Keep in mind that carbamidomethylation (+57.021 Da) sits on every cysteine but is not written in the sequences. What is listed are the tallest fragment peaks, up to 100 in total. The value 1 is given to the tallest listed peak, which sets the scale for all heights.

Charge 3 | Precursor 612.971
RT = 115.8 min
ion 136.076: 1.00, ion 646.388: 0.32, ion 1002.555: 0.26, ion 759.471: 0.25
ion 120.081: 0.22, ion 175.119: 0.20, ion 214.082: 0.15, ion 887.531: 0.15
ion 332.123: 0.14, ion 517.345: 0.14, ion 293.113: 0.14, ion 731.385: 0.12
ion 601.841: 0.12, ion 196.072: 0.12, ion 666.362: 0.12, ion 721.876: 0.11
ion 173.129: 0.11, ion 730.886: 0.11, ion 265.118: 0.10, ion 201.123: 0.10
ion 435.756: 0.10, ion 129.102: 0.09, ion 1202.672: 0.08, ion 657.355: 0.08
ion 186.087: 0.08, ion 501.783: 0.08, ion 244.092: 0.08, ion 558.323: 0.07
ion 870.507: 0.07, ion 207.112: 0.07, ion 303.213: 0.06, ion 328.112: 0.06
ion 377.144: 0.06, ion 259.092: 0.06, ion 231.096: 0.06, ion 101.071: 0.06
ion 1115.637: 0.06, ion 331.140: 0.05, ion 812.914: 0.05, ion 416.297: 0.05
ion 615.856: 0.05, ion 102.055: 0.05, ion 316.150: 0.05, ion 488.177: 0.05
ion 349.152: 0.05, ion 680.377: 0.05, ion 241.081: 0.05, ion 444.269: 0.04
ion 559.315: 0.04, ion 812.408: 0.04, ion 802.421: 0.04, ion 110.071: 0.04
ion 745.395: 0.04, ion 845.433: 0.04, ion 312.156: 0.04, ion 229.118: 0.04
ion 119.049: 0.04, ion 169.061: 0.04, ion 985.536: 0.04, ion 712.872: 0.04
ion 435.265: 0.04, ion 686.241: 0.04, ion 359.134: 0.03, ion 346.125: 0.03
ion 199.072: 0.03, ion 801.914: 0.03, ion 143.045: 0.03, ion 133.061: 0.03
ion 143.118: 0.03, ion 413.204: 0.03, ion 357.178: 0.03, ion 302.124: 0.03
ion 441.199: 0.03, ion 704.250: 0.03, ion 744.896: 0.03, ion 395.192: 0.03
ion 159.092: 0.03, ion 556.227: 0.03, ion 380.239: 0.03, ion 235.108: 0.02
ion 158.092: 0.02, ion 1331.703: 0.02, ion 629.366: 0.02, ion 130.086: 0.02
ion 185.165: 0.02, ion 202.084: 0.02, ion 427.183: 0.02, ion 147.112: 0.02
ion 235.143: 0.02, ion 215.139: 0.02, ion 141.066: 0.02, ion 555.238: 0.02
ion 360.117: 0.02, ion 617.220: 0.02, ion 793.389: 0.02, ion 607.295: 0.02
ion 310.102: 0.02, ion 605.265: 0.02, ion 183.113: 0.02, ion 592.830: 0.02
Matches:
  (+27.99)-NAYEESLDQLETLKR (moderate, 80%)
  other (very weak, 20%)
Marked peaks:
175.119: y1
303.213: y2
416.297: y3
517.345: y4
646.388: y5
759.471: y6
380.239: y6^2
887.531: y7
444.269: y7^2
1002.555: y8
501.783: y8^2
1115.637: y9
558.323: y9^2
1202.672: y10
601.841: y10^2
1331.703: y11
666.362: y11^2
730.886: y12^2
812.408: y13^2
143.045: b1
214.082: b2
377.144: b3
158.092: y1-17
629.366: y5-17
870.507: y7-17
435.265: y7-18^2
435.756: y7-17^2
985.536: y8-17
592.830: y10-18^2
657.355: y11-18^2
721.876: y12-18^2
196.072: b2-18
359.134: b3-18
360.117: b3-17
488.177: b4-18
617.220: b5-18
704.250: b6-18
186.087: a2
349.152: a3
607.295: p-17^3
173.129: internal SL-28
183.113: internal SL-18
201.123: internal SL
207.112: internal AY-28
215.139: internal TL
229.118: internal LD
231.096: internal ET
235.108: internal AY
241.081: internal EE-18
244.092: internal DQ
259.092: internal EE
265.118: internal YE-28
293.113: internal YE
316.150: internal SLD
328.112: internal EES-18
346.125: internal EES
357.178: internal LDQ
101.071: imm(Q)
102.055: imm(E)
136.076: imm(Y)
731.385: y12^2 13C
812.914: y13^2 13C

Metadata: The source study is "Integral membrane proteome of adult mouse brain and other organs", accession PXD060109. The sample originates from Mus musculus. Sample details: genotype: wild type; material: skeletal muscle; extract: integral membrane fraction (carbonate-extracted); time: adult. Cleavage enzyme: trypsin.